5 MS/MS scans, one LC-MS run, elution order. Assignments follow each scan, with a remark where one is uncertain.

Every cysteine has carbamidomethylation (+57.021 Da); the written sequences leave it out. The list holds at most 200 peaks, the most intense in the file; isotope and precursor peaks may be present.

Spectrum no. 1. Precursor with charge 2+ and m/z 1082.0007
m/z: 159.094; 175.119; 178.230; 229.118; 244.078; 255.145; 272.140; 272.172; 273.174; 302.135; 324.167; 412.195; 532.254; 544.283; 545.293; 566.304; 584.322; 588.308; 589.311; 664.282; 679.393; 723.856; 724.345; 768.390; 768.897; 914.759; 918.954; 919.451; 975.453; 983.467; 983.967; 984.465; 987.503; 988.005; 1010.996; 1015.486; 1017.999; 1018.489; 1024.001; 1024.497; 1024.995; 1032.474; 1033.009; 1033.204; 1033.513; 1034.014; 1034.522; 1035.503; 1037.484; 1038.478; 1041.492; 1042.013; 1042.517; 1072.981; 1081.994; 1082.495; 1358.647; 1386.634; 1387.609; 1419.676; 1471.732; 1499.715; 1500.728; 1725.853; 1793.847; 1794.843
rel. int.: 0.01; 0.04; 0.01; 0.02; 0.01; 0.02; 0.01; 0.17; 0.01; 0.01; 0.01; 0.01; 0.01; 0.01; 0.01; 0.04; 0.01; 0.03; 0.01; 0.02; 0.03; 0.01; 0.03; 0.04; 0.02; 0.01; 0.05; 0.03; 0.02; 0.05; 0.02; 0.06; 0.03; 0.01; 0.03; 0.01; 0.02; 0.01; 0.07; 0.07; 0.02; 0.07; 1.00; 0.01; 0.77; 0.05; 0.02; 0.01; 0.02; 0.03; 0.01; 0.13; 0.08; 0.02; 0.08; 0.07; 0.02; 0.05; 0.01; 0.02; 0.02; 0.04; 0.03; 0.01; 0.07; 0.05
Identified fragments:
| m/z | ion |
|---|---|
| 175.119 | y1 |
| 272.172 | y2 |
| 664.282 | y5 |
| 229.118 | b2 |
| 1032.474 | b9 |
| 1386.634 | b12 |
| 1499.715 | b13 |
| 255.145 | y2-17 |
| 566.304 | y5-98 |
| 679.393 | y6-98 |
| 768.390 | y13-98^2 |
| 918.954 | y16-98^2 |
| 983.467 | y17-98^2 |
| 1793.847 | b16-98 |
| 1033.009 | parent-98^2 |
| 1081.994 | parent^2 |
| 302.135 | internal-ETA |
| 273.174 | y2 iso1 |
| 768.897 | y13-98^2 iso1 |
| 919.451 | y16-98^2 iso1 |
| 983.967 | y17-98^2 iso1 |
| 1033.513 | parent-98^2 iso1 |
| 1034.014 | parent-98^2 iso2 |
| 1034.522 | parent-98^2 iso3 |
| 1082.495 | parent^2 iso1 |
| 1500.728 | b13 iso1 |
| 1794.843 | b16-98 iso1 |
ID: VETAEVCSRPQELPQS[Phospho]PR
P(correct): 90%
Could also be: n/a

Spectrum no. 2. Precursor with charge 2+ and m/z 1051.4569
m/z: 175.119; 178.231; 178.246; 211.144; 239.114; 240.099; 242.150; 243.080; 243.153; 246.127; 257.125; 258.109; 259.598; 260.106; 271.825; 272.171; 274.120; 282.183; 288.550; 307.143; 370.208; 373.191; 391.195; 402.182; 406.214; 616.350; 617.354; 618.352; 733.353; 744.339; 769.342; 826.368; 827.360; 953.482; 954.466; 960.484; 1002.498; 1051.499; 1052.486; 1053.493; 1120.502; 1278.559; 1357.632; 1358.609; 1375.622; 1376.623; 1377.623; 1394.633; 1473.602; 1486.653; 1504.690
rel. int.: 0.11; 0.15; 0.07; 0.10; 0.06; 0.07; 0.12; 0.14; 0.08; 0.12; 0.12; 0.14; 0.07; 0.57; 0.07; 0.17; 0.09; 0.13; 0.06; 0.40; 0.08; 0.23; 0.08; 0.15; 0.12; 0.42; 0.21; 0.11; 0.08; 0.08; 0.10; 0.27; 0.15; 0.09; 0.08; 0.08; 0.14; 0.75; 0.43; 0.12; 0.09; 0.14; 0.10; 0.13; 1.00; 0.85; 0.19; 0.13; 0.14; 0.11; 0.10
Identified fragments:
| m/z | ion |
|---|---|
| 175.119 | y1 |
| 391.195 | y3 |
| 769.342 | y7 |
| 826.368 | y8 |
| 1473.602 | y14 |
| 260.106 | b2 |
| 373.191 | b3 |
| 1120.502 | y11-98 |
| 1375.622 | y14-98 |
| 370.208 | internal-LQQ |
| 402.182 | internal-CLQ |
| 1376.623 | y14-98 iso1 |
| 1377.623 | y14-98 iso2 |
ID: VCLQQPSAS[Phospho]PQGGSSFESR
P(correct): 98%
Could also be: n/a

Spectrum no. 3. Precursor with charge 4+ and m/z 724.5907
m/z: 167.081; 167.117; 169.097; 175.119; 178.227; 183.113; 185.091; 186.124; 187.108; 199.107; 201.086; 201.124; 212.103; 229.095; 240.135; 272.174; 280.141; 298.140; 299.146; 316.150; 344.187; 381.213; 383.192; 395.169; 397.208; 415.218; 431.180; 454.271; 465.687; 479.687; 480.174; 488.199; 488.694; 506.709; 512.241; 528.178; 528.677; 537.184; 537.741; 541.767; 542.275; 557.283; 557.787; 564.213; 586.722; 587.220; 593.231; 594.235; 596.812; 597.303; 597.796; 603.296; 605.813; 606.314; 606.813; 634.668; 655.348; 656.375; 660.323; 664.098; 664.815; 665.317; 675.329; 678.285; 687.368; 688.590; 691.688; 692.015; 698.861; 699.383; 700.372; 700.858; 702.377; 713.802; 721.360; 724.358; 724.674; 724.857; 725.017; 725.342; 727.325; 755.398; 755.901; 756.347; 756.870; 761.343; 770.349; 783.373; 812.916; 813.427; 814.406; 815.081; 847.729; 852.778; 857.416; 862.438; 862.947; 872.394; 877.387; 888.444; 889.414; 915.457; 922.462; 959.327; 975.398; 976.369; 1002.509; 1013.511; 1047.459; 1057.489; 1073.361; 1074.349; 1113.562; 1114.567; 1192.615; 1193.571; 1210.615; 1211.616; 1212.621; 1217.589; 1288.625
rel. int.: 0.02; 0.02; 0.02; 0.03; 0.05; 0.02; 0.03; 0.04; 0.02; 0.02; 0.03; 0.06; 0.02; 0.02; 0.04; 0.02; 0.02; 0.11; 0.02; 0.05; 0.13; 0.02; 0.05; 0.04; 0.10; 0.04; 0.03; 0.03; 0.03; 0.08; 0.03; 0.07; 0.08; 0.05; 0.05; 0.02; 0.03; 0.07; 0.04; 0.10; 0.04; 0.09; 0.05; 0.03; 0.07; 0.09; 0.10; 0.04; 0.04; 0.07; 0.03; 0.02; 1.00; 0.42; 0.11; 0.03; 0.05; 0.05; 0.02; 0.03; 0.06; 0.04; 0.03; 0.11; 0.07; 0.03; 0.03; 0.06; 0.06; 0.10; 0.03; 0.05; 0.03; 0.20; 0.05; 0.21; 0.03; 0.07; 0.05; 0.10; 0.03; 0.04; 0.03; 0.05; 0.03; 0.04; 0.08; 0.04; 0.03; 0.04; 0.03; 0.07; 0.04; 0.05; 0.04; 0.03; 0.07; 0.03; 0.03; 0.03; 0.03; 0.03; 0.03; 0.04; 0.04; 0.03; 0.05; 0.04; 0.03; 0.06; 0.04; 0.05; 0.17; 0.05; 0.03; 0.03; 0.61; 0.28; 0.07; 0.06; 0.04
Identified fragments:
| m/z | ion |
|---|---|
| 699.383 | y6 |
| 814.406 | y7 |
| 915.457 | y8 |
| 1113.562 | y10 |
| 557.283 | y10^2 |
| 1210.615 | y11 |
| 605.813 | y11^2 |
| 655.348 | y12^2 |
| 698.861 | y13^2 |
| 755.398 | y14^2 |
| 812.916 | y15^2 |
| 862.438 | y16^2 |
| 280.141 | b3 |
| 395.169 | b4 |
| 959.327 | b9 |
| 480.174 | b9^2 |
| 1073.361 | b10 |
| 537.184 | b10^2 |
| 586.722 | b11^2 |
| 1192.615 | y11-18 |
| 1193.571 | y11-17 |
| 596.812 | y11-18^2 |
| 597.303 | y11-17^2 |
| 593.231 | b6-98 |
| 431.180 | b9-98^2 |
| 975.398 | b10-98 |
| 488.199 | b10-98^2 |
| 528.178 | b10-18^2 |
| 528.677 | b10-17^2 |
| 537.741 | b11-98^2 |
| 169.097 | internal-SV-18 |
| 183.113 | internal-IS-18 |
| 187.108 | internal-SV |
| 199.107 | internal-PT |
| 201.124 | internal-IS |
| 212.103 | internal-PN |
| 229.095 | internal-NN |
| 298.140 | internal-DIS-18 |
| 316.150 | internal-DIS |
| 381.213 | internal-SVPP |
| 397.208 | internal-PPTT |
| 415.218 | internal-VDIS |
| 299.146 | internal-DIS-18 iso1 |
| 557.787 | y10^2 iso1 |
| 587.220 | b11^2 iso1 |
| 594.235 | b6-98 iso1 |
| 606.314 | y11^2 iso1 |
| 606.813 | y11^2 iso2 |
| 755.901 | y14^2 iso1 |
| 1114.567 | y10 iso1 |
| 1211.616 | y11 iso1 |
| 1212.621 | y11 iso2 |
ID: AAHDES[Phospho]PGNNVVDISVPPTTDGQRPNK
P(correct): 99%
Could also be: n/a

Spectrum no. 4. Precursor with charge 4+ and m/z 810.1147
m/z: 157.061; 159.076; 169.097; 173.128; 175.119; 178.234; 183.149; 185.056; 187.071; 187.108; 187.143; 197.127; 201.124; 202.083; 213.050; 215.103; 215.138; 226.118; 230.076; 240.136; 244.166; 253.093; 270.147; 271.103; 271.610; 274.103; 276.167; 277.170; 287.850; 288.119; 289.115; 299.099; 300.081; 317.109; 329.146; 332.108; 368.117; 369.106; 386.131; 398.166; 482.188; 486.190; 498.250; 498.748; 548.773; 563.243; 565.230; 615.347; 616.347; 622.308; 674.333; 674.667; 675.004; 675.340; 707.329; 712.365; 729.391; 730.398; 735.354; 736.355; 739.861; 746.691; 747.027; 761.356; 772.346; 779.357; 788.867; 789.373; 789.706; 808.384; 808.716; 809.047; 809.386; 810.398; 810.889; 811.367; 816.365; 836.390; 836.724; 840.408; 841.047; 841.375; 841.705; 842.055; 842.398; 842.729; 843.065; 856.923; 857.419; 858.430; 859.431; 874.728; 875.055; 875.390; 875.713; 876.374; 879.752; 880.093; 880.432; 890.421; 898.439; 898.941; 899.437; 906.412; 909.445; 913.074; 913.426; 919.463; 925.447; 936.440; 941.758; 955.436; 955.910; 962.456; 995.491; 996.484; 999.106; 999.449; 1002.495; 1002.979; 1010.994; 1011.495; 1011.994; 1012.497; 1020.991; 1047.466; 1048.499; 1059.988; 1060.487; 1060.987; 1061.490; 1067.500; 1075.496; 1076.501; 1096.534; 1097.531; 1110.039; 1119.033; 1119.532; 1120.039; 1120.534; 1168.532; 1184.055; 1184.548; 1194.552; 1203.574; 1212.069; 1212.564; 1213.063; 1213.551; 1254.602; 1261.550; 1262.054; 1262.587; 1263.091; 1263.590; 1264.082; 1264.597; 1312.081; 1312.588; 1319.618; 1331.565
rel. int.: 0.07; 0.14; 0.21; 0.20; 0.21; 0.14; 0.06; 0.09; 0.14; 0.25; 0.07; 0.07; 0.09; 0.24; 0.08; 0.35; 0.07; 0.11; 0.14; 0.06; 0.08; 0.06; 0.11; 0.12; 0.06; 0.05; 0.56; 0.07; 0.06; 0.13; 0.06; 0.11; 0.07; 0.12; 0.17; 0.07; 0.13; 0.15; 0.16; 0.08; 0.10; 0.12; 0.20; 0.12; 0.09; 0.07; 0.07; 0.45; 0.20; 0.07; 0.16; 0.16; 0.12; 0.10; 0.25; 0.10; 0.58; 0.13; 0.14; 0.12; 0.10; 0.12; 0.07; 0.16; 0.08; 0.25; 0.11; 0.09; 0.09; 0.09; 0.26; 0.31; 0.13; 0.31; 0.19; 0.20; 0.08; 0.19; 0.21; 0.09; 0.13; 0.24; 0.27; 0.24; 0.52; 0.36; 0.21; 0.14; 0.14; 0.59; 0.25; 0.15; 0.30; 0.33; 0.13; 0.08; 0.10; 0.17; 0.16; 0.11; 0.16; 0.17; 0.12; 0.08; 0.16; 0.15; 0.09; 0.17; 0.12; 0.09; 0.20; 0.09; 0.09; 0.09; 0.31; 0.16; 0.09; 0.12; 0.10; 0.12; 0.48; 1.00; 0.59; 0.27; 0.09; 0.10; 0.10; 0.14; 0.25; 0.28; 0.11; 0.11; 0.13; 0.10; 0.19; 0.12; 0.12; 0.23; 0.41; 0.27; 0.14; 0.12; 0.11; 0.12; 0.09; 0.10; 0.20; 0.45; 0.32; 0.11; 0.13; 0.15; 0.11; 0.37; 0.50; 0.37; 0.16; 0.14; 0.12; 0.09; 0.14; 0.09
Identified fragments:
| m/z | ion |
|---|---|
| 175.119 | y1 |
| 276.167 | y2 |
| 615.347 | y5 |
| 729.391 | y6 |
| 858.430 | y7 |
| 995.491 | y8 |
| 498.250 | y8^2 |
| 1096.534 | y9 |
| 548.773 | y9^2 |
| 622.308 | y10^2 |
| 735.354 | y12^2 |
| 856.923 | y14^2 |
| 1059.988 | y17^2 |
| 841.047 | y21^3 |
| 874.728 | y22^3 |
| 215.103 | b2 |
| 329.146 | b3 |
| 712.365 | y6-17 |
| 898.439 | y15-98^2 |
| 1010.994 | y17-98^2 |
| 1119.033 | y19-98^2 |
| 1212.069 | y21-98^2 |
| 1262.587 | y22-98^2 |
| 398.166 | b4-18 |
| 187.108 | a2 |
| 271.103 | internal-NSS-18 |
| 274.103 | internal-GES |
| 288.119 | internal-TGE |
| 289.115 | internal-NSS |
| 299.099 | internal-DNS-18 |
| 317.109 | internal-DNS |
| 277.170 | y2 iso1 |
| 498.748 | y8^2 iso1 |
| 616.347 | y5 iso1 |
| 730.398 | y6 iso1 |
| 841.375 | y21^3 iso1 |
| 841.705 | y21^3 iso2 |
| 857.419 | y14^2 iso1 |
| 859.431 | y7 iso1 |
| 875.055 | y22^3 iso1 |
| 875.390 | y22^3 iso2 |
| 898.941 | y15-98^2 iso1 |
| 899.437 | y15-98^2 iso2 |
| 1011.495 | y17-98^2 iso1 |
| 1011.994 | y17-98^2 iso2 |
| 1012.497 | y17-98^2 iso3 |
| 1060.487 | y17^2 iso1 |
| 1060.987 | y17^2 iso2 |
| 1061.490 | y17^2 iso3 |
| 1097.531 | y9 iso1 |
| 1119.532 | y19-98^2 iso1 |
| 1120.039 | y19-98^2 iso2 |
| 1120.534 | y19-98^2 iso3 |
| 1212.564 | y21-98^2 iso1 |
| 1213.063 | y21-98^2 iso2 |
| 1263.091 | y22-98^2 iso1 |
| 1263.590 | y22-98^2 iso2 |
| 1264.082 | y22-98^2 iso3 |
ID: VDNSSLTGESEPQT[Phospho]RSPEFTHENPLETR
P(correct): 50%
Could also be: VDNSSLTGESEPQTRS[Phospho]PEFTHENPLETR [45%]

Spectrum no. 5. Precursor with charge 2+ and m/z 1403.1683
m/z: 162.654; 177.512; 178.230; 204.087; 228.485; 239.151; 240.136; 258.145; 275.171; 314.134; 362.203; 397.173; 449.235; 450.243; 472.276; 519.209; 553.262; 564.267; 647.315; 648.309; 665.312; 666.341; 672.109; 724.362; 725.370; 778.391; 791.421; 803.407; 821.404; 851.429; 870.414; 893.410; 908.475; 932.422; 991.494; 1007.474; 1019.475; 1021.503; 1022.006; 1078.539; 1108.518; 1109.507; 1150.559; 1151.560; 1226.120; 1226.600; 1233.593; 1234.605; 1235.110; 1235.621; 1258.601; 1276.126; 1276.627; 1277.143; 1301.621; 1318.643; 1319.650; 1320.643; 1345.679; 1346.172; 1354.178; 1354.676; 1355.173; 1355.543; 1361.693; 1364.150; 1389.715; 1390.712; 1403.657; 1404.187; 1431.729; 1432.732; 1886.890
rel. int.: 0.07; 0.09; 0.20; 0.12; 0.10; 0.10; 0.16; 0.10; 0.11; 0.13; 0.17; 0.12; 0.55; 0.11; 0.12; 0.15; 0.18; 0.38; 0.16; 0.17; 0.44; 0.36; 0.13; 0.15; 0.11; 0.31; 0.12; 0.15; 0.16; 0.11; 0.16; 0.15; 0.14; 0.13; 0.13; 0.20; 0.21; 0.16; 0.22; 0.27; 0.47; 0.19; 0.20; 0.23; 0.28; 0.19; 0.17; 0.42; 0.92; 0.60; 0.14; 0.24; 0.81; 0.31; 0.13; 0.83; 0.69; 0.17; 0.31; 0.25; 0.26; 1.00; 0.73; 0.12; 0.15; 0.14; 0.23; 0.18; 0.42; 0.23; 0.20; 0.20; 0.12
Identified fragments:
| m/z | ion |
|---|---|
| 275.171 | y2 |
| 362.203 | y3 |
| 449.235 | y4 |
| 564.267 | y5 |
| 665.312 | y6 |
| 778.391 | y7 |
| 893.410 | y8 |
| 1007.474 | y9 |
| 1108.518 | y10 |
| 1318.643 | y12 |
| 1431.729 | y13 |
| 1021.503 | y18^2 |
| 1234.605 | y22^2 |
| 258.145 | y2-17 |
| 1301.621 | y12-17 |
| 1276.126 | y23-98^2 |
| 240.136 | b3-98 |
| 553.262 | b6-98 |
| 666.341 | b7-98 |
| 803.407 | b8-98 |
| 1019.475 | b10-98 |
| 1276.627 | b12-98 |
| 1389.715 | b13-98 |
| 1354.178 | parent-98^2 |
| 314.134 | internal-PTD |
| 450.243 | y4 iso1 |
| 1022.006 | y18^2 iso1 |
| 1235.110 | y22^2 iso1 |
| 1235.621 | y22^2 iso2 |
| 1319.650 | y12 iso1 |
| 1320.643 | y12 iso2 |
| 1390.712 | b13-98 iso1 |
| 1432.732 | y13 iso1 |
ID: VGT[Phospho]PTDIHSEKELPITNDITDSSQK
P(correct): 95%
Could also be: n/a

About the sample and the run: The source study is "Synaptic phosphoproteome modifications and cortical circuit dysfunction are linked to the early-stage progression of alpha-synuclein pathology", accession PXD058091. Sample: Mus musculus. Sample conditions: strain: C57; material: sensorimotor cortex homogenate; treatment: alpha-synuclein preformed fibrils; time: 3 months post-injection; extract: phosphopeptide enrichment (PolyMAC). Digest: trypsin. Tandem mass spectra were obtained on Orbitrap Fusion Lumos by means of HCD fragmentation.